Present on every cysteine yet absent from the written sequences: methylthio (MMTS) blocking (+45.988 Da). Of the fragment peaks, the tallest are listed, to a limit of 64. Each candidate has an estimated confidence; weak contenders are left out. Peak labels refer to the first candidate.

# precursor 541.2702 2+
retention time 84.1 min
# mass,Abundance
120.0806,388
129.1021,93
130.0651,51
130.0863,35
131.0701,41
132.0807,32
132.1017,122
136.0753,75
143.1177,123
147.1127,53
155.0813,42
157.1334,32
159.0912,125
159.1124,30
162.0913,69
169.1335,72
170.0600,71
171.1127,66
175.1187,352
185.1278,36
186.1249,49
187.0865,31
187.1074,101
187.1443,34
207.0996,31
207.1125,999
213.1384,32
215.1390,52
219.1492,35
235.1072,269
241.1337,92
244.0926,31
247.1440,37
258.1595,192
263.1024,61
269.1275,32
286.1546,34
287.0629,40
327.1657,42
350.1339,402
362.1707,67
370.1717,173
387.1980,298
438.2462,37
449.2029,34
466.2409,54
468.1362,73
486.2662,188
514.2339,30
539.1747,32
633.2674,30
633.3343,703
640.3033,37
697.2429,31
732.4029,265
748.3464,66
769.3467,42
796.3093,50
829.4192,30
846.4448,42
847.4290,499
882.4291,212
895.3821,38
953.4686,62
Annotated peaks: 175.1187 y1 | 387.1980 y3 | 486.2662 y4 | 633.3343 y5 | 732.4029 y6 | 847.4290 y7 | 235.1072 b2 | 350.1339 b3 | 449.2029 b4 | 370.1717 y3-NH3 | 829.4192 y7-H2O | 207.1125 a2 | 219.1492 VF-CO internal | 247.1440 VF internal | 263.1024 FN[+0.9840] internal | 362.1707 FN[+0.9840]V internal | 120.0806 imm F
Matches:
#1 SFN[+0.9840]VFVPDR: 99%
Chemical formula: C50H72N12O15
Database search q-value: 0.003
From protein: Uncharacterized protein (AXG93_163s1270, A0A176VCA7)
Organism: Marchantia polymorpha

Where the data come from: Derived from Marchantia polymorpha. Enzyme used for proteolysis: trypsin. The spectra come from Orbitrap Exploris 480, and fragmentation was by HCD.